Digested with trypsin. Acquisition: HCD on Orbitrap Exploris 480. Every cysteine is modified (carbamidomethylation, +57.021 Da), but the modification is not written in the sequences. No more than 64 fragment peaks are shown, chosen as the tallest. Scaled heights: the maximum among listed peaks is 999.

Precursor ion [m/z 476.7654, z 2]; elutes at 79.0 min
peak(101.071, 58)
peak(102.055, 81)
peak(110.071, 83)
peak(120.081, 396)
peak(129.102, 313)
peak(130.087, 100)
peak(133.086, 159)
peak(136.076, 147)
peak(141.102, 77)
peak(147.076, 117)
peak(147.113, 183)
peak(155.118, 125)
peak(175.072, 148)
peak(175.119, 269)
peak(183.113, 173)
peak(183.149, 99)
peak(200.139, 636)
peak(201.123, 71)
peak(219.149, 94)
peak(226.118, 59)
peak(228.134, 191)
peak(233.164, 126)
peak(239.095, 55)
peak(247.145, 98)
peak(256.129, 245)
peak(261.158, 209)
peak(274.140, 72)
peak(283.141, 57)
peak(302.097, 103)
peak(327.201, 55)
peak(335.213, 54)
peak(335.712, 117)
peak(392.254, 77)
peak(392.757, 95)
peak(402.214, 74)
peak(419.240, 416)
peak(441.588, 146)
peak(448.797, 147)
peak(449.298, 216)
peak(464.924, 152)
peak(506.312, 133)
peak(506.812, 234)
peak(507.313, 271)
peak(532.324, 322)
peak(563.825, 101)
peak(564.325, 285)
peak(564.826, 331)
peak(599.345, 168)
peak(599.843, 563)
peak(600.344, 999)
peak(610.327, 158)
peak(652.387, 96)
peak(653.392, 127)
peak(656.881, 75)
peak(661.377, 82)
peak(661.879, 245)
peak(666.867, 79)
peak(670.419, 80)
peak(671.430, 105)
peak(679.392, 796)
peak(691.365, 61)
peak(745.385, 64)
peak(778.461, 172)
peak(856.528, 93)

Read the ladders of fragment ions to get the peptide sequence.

The precursor m/z of 476.7654 at charge 2+ translates to a neutral mass of 951.516 Da.

In the y series, reading runs from the C-terminus and begins at water plus a proton (19.018):
y1 175.119: +156.101 = R
y3 419.240: +244.121 = a gap that fits F + P, or L/I + M (order open)
y4 532.324: +113.084 = L/I
y5 679.392: +147.068 = F
y6 778.461: +99.069 = V
From the last y ion up to MH+: 174.06 = tentatively S + S

Here is the b series, read from the N-terminus and starting from a proton (1.007):
b2 175.072: +174.065 = tentatively S + S
b3 274.140: +99.068 = V

Result: [174.065 Da]VFL[244.121 Da]R, incomplete where a mass is shown. L is written for L/I.

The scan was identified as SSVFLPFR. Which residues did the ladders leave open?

The gap of 174.065 is SS, calculated 174.064.
The gap of 244.121 is PF, calculated 244.121.
Whole peptide: calculated 951.518 Da, measured 951.516.

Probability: 0.99
Identified fragments: 175.119 y1 | 419.240 y3 | 532.324 y4 | 679.392 y5 | 778.461 y6 | 175.072 b2 | 274.140 b3 | 402.214 y3-17 | 256.129 b3-18 | 147.076 a2 | 120.081 immonium F